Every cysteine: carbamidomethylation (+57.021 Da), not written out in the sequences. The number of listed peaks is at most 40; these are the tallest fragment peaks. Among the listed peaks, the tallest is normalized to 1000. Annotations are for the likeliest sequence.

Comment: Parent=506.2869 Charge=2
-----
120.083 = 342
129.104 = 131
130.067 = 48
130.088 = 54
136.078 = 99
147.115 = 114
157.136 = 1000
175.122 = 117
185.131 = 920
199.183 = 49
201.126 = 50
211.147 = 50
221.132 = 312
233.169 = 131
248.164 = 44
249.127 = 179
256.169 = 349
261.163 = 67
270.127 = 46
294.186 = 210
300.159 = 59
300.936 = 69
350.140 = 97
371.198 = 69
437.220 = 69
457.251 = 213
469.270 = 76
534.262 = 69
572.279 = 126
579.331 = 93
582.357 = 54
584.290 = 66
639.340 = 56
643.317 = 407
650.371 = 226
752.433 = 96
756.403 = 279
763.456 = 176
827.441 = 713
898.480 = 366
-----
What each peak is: y1 +K 147.12, y2 +F 294.19, y3 +Y 457.25, y4 +D 572.28, y5 +A 643.32, y6 +L 756.40, y7 +A 827.44, y8 +A 898.48, b2 +LA 185.13, b3 +A 256.17, y1-H2O 129.10, y1-NH3 130.09, a2 157.14, int. LAD 300.16, int. ADY 350.14, int. ALAD 371.20, immonium F 120.08, immonium Y 136.08
Peptide: LAALADYFK (0.99)
Molecular formula: C49H74N10O13
Precursor mass error: +15.4 ppm
Intensity explained: 72%
Bonds covered: 8 of 8
From protein: DNA-binding protein (BTBSAS_30092, A0A291KE66)
Position in protein: 168-176

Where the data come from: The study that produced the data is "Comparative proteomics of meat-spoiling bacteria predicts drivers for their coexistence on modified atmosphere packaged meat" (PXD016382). The sample: material: bacterial cells; medium: meat simulation medium; time: exponential growth phase. Protein cleavage by trypsin. Instrument used: Q Exactive HF-X. Fragmentation used: HCD.